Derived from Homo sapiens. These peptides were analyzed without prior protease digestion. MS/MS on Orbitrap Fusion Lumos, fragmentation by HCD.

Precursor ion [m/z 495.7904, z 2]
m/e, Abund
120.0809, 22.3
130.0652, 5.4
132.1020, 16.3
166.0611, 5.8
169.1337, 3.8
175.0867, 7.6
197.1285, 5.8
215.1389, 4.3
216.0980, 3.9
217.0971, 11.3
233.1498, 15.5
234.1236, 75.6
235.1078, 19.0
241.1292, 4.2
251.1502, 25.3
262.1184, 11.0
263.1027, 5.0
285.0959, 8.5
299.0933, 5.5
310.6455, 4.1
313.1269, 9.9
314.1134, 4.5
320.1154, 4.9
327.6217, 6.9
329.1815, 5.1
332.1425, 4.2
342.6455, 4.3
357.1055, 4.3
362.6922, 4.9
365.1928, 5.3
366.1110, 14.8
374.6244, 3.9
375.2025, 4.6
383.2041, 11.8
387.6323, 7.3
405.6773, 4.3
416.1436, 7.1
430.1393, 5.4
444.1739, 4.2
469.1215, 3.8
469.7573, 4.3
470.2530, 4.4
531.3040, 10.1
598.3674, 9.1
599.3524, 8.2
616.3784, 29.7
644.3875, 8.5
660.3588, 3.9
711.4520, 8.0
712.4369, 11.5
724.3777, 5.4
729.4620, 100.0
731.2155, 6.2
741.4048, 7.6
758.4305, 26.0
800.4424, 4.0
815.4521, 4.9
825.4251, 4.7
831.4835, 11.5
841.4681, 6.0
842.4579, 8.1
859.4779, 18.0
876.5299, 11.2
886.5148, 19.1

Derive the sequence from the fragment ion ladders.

A neutral mass of 989.566 Da follows from the precursor at m/z 495.7904 with charge 2+.

We read the y series from the C-terminus, starting from water plus a proton (19.018):
y1 132.1020: +113.0842 = L/I
y2 233.1498: +101.0478 = T
y ion 616.3784: +383.2286 = an unassigned stretch
y ion 729.4620: +113.0836 = L/I
y ion 876.5299: +147.0679 = F
From the final y ion to the whole peptide (MH+): 114.04 = N

With a proton (1.007) as the starting point, the b ladder from the N-terminus reads:
b2 262.1184: +261.1111 = a gap, perhaps F + N
b3 375.2025: +113.0841 = L/I
b4 531.3040: +156.1015 = R
b5 644.3875: +113.0835 = L/I
b6 758.4305: +114.0430 = N
b7 859.4779: +101.0474 = T
What is left from the last b ion to MH+ less water: 113.09 = L/I

NFLRINTI matches; calculated mass 989.566 Da. The steps do not tell L from I, so the letters chosen there are not shown by the ladders.

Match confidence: 99%
Peaks accounted for: 120.0809 = F immonium; 132.1020 = y(1); 215.1389 = y(2)-H2O; 216.0980 = NT internal; 233.1498 = y(2); 234.1236 = a(2); 262.1184 = b(2); 329.1815 = y(3)-H2O; 375.2025 = b(3); 531.3040 = b(4); 598.3674 = y(5)-H2O; 599.3524 = y(5)-NH3; 616.3784 = y(5); 644.3875 = b(5); 711.4520 = y(6)-H2O; 712.4369 = y(6)-NH3; 729.4620 = y(6); 741.4048 = b(6)-NH3; 758.4305 = b(6); 831.4835 = a(7); 841.4681 = b(7)-H2O; 842.4579 = b(7)-NH3; 859.4779 = b(7); 876.5299 = y(7)